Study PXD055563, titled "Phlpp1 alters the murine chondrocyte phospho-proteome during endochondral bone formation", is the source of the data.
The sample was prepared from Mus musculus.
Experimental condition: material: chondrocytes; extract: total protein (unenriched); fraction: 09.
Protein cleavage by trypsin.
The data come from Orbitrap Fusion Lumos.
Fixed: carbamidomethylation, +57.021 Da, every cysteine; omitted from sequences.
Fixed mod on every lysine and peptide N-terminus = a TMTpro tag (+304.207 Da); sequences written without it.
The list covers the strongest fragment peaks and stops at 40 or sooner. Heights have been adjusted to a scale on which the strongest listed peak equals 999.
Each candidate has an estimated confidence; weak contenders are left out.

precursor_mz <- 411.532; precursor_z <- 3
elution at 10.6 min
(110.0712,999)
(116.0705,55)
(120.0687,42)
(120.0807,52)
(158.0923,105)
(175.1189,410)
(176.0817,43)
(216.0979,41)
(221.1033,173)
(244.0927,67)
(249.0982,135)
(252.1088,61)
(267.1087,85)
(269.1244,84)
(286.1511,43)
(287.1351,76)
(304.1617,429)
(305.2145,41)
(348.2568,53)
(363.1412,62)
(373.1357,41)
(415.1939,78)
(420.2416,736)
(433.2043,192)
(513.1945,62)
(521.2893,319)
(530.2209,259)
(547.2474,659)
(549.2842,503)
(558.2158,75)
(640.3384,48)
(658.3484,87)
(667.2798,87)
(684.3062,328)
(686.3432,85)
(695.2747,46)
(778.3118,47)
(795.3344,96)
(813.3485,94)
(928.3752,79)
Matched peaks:
- 175.12: y1
- 304.16: y2
- 433.20: y3
- 547.25: y4
- 684.31: y5
- 813.35: y6
- 420.24: b1
- 549.28: b2
- 686.34: b3
- 158.09: y1-NH3
- 286.15: y2-H2O
- 287.14: y2-NH3
- 415.19: y3-H2O
- 530.22: y4-NH3
- 667.28: y5-NH3
- 795.33: y6-H2O
- 521.29: a2
- 658.35: a3
- 216.10: int(NE-CO)
- 244.09: int(NE)
- 249.10: int(EH-H2O)
- 252.11: int(HN)
- 267.11: int(EH)
- 373.14: int(NEE)
- 110.07: immonium H
- 305.21: intact tag
Ranking: {"DEHNEER": "secure"}
Theoretical neutral mass: 1231.5754 Da | Bond coverage: 6 of 6 | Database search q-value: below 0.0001 | Residues whose order the peaks leave open: none